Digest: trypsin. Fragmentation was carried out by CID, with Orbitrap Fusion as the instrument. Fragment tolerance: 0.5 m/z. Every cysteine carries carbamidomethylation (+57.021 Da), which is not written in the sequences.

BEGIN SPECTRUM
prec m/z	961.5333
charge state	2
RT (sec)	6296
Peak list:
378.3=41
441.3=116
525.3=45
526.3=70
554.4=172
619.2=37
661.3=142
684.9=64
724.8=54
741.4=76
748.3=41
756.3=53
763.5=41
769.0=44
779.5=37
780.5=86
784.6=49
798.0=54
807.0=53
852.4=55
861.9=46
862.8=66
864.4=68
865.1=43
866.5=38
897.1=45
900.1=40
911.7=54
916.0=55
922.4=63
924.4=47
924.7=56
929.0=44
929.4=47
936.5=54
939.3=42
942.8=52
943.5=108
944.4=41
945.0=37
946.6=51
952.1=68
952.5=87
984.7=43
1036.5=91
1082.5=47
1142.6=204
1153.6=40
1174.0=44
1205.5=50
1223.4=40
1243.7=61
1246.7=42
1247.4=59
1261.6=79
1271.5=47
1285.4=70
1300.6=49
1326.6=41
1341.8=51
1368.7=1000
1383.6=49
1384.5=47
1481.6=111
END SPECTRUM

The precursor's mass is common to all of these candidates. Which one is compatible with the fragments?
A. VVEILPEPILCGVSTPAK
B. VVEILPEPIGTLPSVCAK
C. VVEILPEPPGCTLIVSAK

B, VVEILPEPIGTLPSVCAK. b and y ions matched to peaks: 12 for A, 15 for B and 12 for C.

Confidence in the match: high
Peak labels: y13 at 1368.7, y11 at 1142.6, b5 at 554.4, y6 at 661.3, b4 at 441.3, y14 at 1481.6, prec-H2O²⁺ at 952.5, b7 at 780.5, y14²⁺ at 741.4, a5 at 526.3, y13²⁺ at 684.9, b12-H2O at 1243.7, y15²⁺ at 798.0, y7-H2O at 756.3, y3 at 378.3